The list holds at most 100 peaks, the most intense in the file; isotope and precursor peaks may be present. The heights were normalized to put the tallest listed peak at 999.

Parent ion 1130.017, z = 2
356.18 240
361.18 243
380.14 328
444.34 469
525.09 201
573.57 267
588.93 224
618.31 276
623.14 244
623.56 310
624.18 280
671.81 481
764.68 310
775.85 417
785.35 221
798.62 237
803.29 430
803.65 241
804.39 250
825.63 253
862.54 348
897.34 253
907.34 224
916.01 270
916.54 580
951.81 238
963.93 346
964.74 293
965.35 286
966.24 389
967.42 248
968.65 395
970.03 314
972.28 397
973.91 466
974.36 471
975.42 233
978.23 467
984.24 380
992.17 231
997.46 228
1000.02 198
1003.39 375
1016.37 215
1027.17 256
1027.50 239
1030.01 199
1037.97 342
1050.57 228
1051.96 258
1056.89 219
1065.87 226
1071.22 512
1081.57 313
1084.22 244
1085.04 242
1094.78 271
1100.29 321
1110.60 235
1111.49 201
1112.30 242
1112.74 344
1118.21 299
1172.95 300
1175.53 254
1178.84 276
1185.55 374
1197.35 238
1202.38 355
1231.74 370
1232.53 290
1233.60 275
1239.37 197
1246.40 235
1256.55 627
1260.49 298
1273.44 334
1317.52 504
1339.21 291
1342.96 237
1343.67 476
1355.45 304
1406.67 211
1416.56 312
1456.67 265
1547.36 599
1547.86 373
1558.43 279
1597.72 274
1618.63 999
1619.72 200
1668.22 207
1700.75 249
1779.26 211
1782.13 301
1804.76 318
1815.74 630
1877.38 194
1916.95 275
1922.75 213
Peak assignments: {"444.34": "y4", "803.29": "y7 +DDE", "916.54": "y8 +L", "1003.39": "y9 +S", "1317.52": "y12 +WGA", "1618.63": "y15 +ADD", "1804.76": "y17 +SV", "1185.55": "b11", "1256.55": "b12 +A", "1343.67": "b13 +S", "1456.67": "b14 +L", "1815.74": "b17 +DDE", "785.35": "y7-18", "1619.72": "y15+i"}
Rank 1: VVQQSVADDWGASLDDEPEAK - 99%
Modifications: none
Chemical formula: C96H147N25O38
Theoretical neutral mass: 2258.0339 Da
Bonds covered: 8 of 20
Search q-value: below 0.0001
Organism: Prymnesium parvum
Residues the ladder does not order: V1-Q4, S5-V6, A7-D9, W10-G11, D15-E17, P18-K21

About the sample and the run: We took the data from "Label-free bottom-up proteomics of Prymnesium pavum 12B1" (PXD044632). In terms of species, the sample is from Prymnesium parvum. The sample: strain: 12B1; material: lyophilized cell pellet; extract: tryptic peptides (urea/SDS lysate). The protease used was trypsin. Instrument: Orbitrap Fusion; fragmentation: CID. MS2 resolution: low (0.5 m/z tolerance).